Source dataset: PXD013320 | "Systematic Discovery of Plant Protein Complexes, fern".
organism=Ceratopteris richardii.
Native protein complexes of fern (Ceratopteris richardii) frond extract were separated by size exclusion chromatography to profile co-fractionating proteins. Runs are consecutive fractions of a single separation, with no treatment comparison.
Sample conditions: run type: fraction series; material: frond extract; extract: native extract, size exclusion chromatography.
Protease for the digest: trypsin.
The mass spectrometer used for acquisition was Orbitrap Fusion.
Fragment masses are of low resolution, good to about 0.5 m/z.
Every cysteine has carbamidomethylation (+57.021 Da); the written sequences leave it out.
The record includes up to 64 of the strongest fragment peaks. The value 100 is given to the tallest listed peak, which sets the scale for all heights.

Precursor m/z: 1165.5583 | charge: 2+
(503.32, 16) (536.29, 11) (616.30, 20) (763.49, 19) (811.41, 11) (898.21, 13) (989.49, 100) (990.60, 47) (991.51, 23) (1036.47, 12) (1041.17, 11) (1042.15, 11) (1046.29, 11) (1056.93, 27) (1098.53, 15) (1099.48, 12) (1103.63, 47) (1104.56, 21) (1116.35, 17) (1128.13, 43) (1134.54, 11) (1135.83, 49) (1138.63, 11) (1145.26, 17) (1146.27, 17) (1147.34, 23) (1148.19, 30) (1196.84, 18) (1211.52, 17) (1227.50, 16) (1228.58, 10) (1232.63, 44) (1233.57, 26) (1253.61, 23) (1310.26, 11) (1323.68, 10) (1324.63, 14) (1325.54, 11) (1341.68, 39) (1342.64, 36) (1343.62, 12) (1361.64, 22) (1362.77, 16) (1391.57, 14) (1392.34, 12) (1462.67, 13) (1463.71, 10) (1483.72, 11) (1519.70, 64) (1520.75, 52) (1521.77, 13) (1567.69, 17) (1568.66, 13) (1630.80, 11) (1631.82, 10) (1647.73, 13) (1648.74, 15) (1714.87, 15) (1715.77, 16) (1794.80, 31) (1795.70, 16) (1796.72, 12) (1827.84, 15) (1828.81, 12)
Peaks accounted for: 503.32 -> y4 | 536.29 -> b5 | 616.30 -> y5 | 763.49 -> y6 | 811.41 -> b7 | 898.21 -> y15^2 | 989.49 -> y8 | 990.60 -> y8 M+1 | 1098.53 -> b10 | 1099.48 -> b10 M+1 | 1103.63 -> y9 | 1104.56 -> y9 M+1 | 1227.50 -> b11 | 1228.58 -> b11 M+1 | 1232.63 -> y10 | 1233.57 -> y10 M+1 | 1323.68 -> b12-H2O | 1324.63 -> b12-NH3 | 1325.54 -> b12-NH3 M+1 | 1341.68 -> b12 | 1342.64 -> b12 M+1 | 1361.64 -> y11 | 1362.77 -> y11 M+1 | 1462.67 -> y12 | 1463.71 -> y12 M+1 | 1519.70 -> y13 | 1520.75 -> y13 M+1 | 1567.69 -> b14 | 1568.66 -> b14 M+1 | 1647.73 -> y14 | 1648.74 -> y14 M+1 | 1714.87 -> b15 | 1715.77 -> b15 M+1 | 1794.80 -> y15 | 1795.70 -> y15 M+1 | 1827.84 -> b16 | 1828.81 -> b16 M+1
Proposed sequence: AFFGIFQGTEENPEFLNDVR [99%]
Elemental formula: C107H152N26O33
Theoretical neutral mass: 2329.1015 Da
Bonds covered: 11 of 19
From protein: Rhodanese domain-containing protein (KP509_11G085200, A0A8T2U0A0)
Precursor neutral mass: 2329.102 Da